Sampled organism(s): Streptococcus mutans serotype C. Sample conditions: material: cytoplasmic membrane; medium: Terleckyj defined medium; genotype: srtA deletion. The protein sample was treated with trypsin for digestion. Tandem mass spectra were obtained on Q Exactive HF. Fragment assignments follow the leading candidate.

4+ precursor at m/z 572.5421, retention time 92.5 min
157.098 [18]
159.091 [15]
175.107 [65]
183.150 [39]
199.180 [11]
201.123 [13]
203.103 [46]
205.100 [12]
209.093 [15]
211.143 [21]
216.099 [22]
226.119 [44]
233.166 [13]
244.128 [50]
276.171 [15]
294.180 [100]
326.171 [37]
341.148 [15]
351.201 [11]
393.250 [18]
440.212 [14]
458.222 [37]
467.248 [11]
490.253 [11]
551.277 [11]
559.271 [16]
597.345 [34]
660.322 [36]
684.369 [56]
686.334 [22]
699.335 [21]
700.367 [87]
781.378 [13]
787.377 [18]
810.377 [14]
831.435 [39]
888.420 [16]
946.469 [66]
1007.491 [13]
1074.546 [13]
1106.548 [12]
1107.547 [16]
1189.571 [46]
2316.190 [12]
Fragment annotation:
- 294.180: y2 +FK
- 393.250: y3 +V
- 597.345: y5 +GF
- 684.369: y6 +S
- 831.435: y7 +F
- 946.469: y8 +D
- 1074.546: y9 +K
- 1189.571: y10 +D
- 700.367: y12++ +PL
- 467.248: y12+++
- 203.103: b2 +TT
- 660.322: b6
- 888.420: b8 +ID
- 276.171: y2-H2O
- 175.107: a2
- 183.150: internal-PL-CO
- 211.143: internal-PL
- 244.128: internal-DK
- 326.171: internal-IDP
- 458.222: internal-DDKV
Leading candidate: TTDDKVIDPLDKDFSGFVFK
ID confidence: secure, 99%
Other candidates: none
PTMs: none | Calculated monoisotopic mass: 2286.1420 Da | Explained intensity: 68% | Bonds covered: 11 of 19 | Protein match: Peptide chain release factor 3 (prfC, Q8DV91) | Location: 272-291 | Order taken from the database: D3-V6, I7-D8, P9-L10, G16-F17, F19-K20